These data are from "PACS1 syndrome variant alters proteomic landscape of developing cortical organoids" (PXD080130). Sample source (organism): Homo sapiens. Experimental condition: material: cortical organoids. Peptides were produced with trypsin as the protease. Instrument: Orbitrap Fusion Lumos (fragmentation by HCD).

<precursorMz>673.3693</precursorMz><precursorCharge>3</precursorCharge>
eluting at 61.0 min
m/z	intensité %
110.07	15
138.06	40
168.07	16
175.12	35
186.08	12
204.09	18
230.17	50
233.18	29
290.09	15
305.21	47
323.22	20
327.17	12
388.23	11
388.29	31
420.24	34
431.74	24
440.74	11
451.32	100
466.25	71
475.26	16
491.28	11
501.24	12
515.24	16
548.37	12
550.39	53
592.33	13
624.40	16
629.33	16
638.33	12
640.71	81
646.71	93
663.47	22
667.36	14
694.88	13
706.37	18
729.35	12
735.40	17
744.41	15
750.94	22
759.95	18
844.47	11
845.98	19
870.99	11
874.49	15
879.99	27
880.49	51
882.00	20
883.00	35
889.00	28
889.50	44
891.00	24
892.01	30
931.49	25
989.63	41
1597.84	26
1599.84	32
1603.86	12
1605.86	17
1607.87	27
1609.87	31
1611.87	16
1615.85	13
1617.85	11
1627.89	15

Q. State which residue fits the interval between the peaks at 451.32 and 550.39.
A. Observed 99.07, residue mass 99.07, matched to valine (V).

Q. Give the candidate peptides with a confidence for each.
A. [TMTpro]-DATNRS[Phospho]PTQIVK[TMTpro] (0.99)

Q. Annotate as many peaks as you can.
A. {"whole tag": 305.21, "internal PTQ": 327.17, "b_1": 420.24, "b_5(2+)": 431.74, "y_1": 451.32, "b_6-98(2+)": 466.25, "b_2": 491.28, "b_6(2+)": 515.24, "y_2": 550.39, "b_3": 592.33, "b_9-98(2+)": 629.33, "precursor-98(3+)": 640.71, "y_3": 663.47, "precursor-18(3+)": 667.36, "b_4": 706.37, "b_11-98(2+)": 735.40, "y_11-98(2+)": 750.94, "b_6-98": 931.49, "y_6": 989.63}

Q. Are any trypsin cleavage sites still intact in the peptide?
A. n = 1; after R5.

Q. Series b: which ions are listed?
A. b1, b2, b3, b4, b5 and b6.